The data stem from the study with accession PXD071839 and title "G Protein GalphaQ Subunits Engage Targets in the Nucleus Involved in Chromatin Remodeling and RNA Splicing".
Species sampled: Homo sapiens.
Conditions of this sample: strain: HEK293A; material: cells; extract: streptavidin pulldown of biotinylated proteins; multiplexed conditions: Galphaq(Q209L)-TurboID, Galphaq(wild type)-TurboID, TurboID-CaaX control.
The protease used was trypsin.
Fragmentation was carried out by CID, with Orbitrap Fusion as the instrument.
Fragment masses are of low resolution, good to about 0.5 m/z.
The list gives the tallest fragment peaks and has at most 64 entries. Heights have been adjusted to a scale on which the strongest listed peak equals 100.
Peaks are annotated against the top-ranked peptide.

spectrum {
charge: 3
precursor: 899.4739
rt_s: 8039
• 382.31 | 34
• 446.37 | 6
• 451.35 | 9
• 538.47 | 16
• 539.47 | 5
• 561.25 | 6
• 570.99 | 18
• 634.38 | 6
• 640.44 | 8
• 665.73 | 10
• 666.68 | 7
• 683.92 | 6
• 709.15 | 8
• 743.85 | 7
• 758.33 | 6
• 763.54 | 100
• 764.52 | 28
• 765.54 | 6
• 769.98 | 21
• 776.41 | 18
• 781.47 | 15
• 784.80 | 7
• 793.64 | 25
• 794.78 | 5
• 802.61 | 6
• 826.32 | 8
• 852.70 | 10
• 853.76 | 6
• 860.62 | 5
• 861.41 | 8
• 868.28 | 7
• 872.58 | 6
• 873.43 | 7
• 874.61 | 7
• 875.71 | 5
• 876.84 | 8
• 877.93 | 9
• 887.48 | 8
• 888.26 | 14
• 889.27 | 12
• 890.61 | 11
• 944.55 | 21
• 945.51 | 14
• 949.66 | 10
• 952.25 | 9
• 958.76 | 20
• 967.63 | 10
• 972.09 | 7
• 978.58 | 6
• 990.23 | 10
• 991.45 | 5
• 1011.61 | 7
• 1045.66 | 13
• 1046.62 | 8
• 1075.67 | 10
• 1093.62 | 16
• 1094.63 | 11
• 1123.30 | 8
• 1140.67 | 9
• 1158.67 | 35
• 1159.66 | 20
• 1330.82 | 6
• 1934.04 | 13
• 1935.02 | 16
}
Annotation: 382.31 y4++, 446.37 y5++, 451.35 y1+, 538.47 y2+, 539.47 y2+ isotope, 634.38 b3+, 640.44 y9++, 665.73 b9++, 683.92 y10++, 743.85 b11-H2O++, 763.54 y4+, 764.52 y4+ isotope, 769.98 y12++, 781.47 b4+, 793.64 b12-H2O++, 802.61 b12++, 826.32 y13++, 876.84 y14++, 944.55 b5+, 945.51 b5+ isotope, 949.66 y15-H2O++, 958.76 y15++ or b15-H2O++, 967.63 b15++, 978.58 y6+, 1045.66 b6+, 1046.62 b6+ isotope, 1075.67 y7-H2O+, 1093.62 y7+, 1094.63 y7+ isotope, 1140.67 b7-H2O+, 1158.67 b7+, 1159.66 b7+ isotope, 1330.82 b9+, 1934.04 b15+, 1935.02 b15+ isotope
Sequence: [TMTpro]-SELFYTLN[Deamidated]GSSVDSQPQSK[TMTpro], probable
Error: +6.0 ppm; Share of listed intensity explained: 70%; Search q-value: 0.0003; Source protein: Ubiquitin carboxyl-terminal hydrolase CYLD (CYLD, Q9NQC7); Position in protein: 352-370; Species: Homo sapiens; Precursor neutral mass: 2695.400 Da; Stretches of unproven order: S1-L3, N8-G9, S11-V12, P16-Q17